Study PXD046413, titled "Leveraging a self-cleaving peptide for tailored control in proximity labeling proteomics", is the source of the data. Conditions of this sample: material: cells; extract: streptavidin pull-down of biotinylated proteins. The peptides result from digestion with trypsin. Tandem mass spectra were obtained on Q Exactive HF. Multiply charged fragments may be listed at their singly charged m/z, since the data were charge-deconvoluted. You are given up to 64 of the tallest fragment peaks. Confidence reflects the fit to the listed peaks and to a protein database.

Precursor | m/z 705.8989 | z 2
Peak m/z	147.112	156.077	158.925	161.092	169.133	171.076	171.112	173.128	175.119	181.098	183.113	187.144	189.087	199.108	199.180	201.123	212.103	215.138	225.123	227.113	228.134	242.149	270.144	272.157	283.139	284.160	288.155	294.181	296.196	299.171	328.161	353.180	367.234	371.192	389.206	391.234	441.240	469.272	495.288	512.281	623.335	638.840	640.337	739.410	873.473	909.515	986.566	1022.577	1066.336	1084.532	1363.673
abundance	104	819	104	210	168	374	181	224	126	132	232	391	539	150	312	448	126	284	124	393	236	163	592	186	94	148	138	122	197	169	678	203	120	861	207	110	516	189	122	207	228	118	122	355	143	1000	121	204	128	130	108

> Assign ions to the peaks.
y1 at 156.077 | y2 at 227.113 | y3 at 328.161 | y4 at 441.240 | y5 at 512.281 | y6 at 640.337 | y7 at 739.410 | y9 at 909.515 | b2 at 189.087 | b3 at 288.155 | b4 at 389.206 | b2-H2O at 171.076 | b3-H2O at 270.144 | b4-H2O at 371.192 | a2 at 161.092 | internal-IG at 171.112 | internal-TV-CO at 173.128 | internal-TV-H2O at 183.113 | internal-TI-CO at 187.144 | internal-TV at 201.123 | internal-TI at 215.138 | internal-VQ at 228.134 | internal-VQA at 299.171

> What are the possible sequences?
- STVTIGLVQALTAH (confidence 99%)